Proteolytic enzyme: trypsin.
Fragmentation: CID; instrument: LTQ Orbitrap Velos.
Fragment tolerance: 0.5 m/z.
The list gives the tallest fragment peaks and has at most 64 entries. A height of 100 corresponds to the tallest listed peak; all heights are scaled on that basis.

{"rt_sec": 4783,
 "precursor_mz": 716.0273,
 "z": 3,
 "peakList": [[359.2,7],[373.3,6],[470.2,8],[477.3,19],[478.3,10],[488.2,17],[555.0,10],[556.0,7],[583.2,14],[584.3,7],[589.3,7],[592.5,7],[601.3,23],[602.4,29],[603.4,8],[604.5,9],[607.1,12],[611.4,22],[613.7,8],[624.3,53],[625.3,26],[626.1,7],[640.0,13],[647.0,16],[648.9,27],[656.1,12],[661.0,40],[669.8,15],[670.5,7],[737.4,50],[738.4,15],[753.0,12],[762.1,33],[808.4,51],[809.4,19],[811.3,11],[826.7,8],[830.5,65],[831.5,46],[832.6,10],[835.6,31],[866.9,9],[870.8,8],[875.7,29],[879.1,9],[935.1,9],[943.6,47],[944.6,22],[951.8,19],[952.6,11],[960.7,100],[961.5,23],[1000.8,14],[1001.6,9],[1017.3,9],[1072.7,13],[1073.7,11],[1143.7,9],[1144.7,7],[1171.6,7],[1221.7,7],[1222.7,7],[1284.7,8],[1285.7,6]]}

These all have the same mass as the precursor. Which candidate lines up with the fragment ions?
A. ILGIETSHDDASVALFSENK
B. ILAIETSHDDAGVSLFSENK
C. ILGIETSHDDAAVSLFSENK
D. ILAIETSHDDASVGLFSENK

Answer: A

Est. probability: 0.99
Peak assignments:
  960.7 y18++
  624.3 y5
  808.4 y7
  737.4 y6
  943.6 b18++
  661.0 b13-H2O++
  762.1 b15++
  835.6 b16++
  875.7 y16++
  625.3 y5 13C
  611.4 b12-H2O++
  809.4 y7 13C
  477.3 y4
  669.8 b13++
  738.4 y6 13C
  1000.8 b19++
  753.0 b15-H2O++
  811.3 y15++
  879.1 b17++
  1017.3 y19++
  826.7 b16-H2O++
  1221.7 b12-H2O
  373.3 y3-NH3